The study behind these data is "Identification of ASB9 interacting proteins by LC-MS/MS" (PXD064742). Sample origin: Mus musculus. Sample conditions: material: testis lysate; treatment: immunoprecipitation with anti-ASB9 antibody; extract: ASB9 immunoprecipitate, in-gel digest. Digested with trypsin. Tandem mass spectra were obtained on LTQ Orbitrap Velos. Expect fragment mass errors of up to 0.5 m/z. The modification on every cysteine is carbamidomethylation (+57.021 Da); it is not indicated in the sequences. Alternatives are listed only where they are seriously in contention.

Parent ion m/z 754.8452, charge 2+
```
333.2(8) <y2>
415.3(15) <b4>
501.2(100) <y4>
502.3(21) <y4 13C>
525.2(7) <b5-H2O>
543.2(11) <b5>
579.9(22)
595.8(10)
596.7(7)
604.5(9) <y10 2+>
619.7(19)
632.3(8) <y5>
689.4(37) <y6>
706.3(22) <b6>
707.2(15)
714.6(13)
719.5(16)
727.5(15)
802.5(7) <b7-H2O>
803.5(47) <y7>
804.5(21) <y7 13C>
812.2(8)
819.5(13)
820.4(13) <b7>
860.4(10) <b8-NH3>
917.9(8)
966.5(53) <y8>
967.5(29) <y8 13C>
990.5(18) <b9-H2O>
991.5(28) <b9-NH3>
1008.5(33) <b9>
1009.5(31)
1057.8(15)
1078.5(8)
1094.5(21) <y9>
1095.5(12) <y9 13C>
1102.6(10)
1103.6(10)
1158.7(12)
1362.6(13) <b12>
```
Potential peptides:
- DGELQYNGMPAWK: 99%
PTMs: none
Calculated monoisotopic mass: 1507.6766 Da
Precursor error: -0.5 ppm
Cleavages seen: 9 of 12
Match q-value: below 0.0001
Protein: Protein angel homolog 1 (Angel1, Q8VCU0)
Species: Mus musculus